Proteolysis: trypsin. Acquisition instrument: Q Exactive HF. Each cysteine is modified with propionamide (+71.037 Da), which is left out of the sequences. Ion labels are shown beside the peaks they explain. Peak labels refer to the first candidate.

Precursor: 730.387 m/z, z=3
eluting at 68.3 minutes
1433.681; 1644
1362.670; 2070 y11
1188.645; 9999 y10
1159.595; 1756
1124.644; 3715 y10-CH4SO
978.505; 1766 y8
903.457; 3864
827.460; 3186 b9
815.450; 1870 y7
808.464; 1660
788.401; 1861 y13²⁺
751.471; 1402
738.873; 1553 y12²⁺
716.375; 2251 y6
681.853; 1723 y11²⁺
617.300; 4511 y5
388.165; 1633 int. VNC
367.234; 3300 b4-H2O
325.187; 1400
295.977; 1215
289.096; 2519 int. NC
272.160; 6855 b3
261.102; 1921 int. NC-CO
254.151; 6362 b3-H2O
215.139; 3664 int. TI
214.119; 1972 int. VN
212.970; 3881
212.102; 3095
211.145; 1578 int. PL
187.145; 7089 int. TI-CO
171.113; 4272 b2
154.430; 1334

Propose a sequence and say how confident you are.
AVTIASAVNCPLYVVHVM[Oxidation]SK
Chance of being right: 99%

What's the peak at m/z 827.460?
Ion b9 is the peak at m/z 827.460: the first 9 residues (AVTIASAVN), charge 1+.

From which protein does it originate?
Dihydropyrimidinase (DPYS, E1BFN6), residues 270 to 289.

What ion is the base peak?
m/z 1188.645 is assigned as y10, that is, the last 10 residues (PLYVVHVMSK), charge 1+.

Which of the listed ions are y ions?
y5, y6, y7, y8, y10, y11, y12 and y13.